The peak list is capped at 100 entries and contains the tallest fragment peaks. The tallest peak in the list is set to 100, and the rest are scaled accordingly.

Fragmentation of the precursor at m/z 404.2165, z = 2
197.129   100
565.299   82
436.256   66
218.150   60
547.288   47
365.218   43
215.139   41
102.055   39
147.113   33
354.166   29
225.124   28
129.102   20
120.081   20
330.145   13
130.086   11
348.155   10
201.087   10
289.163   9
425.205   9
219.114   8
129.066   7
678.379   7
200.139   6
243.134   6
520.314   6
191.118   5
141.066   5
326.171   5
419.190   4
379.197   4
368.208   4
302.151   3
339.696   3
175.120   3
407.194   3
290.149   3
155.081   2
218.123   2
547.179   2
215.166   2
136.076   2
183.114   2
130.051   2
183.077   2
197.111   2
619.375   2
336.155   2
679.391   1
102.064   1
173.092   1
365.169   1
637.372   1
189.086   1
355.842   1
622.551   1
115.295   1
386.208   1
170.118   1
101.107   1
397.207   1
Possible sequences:
  ELEAFAK (very strong, 99%)
PTMs: none
Chemical formula: C37H58N8O12
Share of listed intensity explained: 77%
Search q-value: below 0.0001
Source protein: ATP synthase subunit alpha (atpA, F0RHV5)
Residues: 416-422
Taxon: Cellulophaga lytica
Explained peaks: 147.11 (y1), 218.15 (y2), 365.22 (y3), 436.26 (y4), 565.30 (y5), 678.38 (y6), 339.70 (y6++), 243.13 (b2), 129.10 (y1-H2O), 130.09 (y1-NH3), 200.14 (y2-H2O), 547.29 (y5-H2O), 225.12 (b2-H2O), 354.17 (b3-H2O), 425.21 (b4-H2O), 102.06 (a1), 215.14 (a2), 173.09 (internal EA-CO), 183.08 (internal EA-H2O), 191.12 (internal AF-CO), 201.09 (internal EA), 219.11 (internal AF), 290.15 (internal AFA), 330.15 (internal EAF-H2O), 348.16 (internal EAF), 419.19 (internal EAFA), 101.11 (imm(K)), 120.08 (imm(F))

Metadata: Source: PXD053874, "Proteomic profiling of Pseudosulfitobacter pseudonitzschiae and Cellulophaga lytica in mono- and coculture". The study's record names Cellulophaga lytica and Pseudosulfitobacter pseudonitzschiae. Sample details: material: cells from agar colonies; medium: RMAR agar (1.2% agar). Proteolysis: trypsin. MS/MS on Orbitrap Exploris 480, fragmentation by HCD.